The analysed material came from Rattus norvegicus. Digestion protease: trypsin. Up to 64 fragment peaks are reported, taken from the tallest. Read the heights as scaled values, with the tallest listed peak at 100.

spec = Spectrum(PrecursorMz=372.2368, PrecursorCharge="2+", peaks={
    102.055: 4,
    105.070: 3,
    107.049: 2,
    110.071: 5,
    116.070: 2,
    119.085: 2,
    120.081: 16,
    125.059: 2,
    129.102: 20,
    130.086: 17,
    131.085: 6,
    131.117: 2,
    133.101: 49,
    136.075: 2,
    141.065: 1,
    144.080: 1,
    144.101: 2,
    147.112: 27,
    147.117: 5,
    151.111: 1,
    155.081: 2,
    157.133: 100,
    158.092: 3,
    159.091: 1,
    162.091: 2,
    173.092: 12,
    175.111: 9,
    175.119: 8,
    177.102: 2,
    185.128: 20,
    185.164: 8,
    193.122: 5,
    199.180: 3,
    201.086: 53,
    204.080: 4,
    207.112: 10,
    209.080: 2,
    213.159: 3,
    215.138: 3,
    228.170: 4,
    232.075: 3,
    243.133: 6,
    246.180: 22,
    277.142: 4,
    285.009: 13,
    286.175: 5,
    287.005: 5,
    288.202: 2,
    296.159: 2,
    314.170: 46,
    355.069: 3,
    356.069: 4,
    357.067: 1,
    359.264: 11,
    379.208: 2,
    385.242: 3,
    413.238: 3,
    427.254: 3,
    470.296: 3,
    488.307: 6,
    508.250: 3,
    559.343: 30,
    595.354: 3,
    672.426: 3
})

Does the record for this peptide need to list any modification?
Modifications to report: none.

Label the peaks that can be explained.
147.11 [y1+ +K], 246.18 [y2+ +V], 359.26 [y3+ +L], 488.31 [y4+ +E], 559.34 [y5+ +A], 672.43 [y6+ +L], 185.13 [b2+ +AL], 129.10 [y1-H2O+], 130.09 [y1-NH3+], 470.30 [y4-H2O+], 157.13 [a2+], 228.17 [a3+], 296.16 [internal LAE-H2O], 314.17 [internal LAE], 413.24 [internal AELV], 427.25 [internal LAEL], 102.06 [imm E]

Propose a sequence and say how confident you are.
{"ALAELVK": "confident, 99%"}

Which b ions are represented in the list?
b2.

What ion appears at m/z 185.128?
Identity of m/z 185.128: b2+ - the first 2 residues (AL), charge 1+.